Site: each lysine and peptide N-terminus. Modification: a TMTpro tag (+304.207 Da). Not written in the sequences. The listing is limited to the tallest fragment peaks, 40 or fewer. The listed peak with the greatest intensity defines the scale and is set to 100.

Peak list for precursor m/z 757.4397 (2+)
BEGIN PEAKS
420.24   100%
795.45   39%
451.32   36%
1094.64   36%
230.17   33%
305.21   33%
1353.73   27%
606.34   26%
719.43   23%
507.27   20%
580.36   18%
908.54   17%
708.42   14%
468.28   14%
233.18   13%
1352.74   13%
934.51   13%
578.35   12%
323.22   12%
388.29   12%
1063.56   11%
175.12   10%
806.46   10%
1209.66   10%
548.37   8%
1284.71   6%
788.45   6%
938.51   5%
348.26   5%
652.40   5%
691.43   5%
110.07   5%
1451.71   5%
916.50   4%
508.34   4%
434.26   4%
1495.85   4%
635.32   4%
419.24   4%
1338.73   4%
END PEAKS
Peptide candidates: {"ETAGETLGK": "likely, 75%", "VTAETQEK": "long shot, 10%", "anything else": "long shot, 15%"}
The evidence is split between these peptides.
Precursor neutral mass: 1512.865 Da
Assigned peaks, assuming the first: tag ion 305.21 | b1 434.26 | y1 451.32 | y2 508.34 | a3 578.35 | b3 606.34 | y6 908.54 | b8 1063.56

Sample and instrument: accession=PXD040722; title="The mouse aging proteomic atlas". Origin (species): Mus musculus. Sample conditions: strain: C57BL/6J; genotype: wild type; mixed in run: ages 6, 15, 24 and 30 months. For digestion, trypsin was used. The instrument was Orbitrap Fusion Lumos.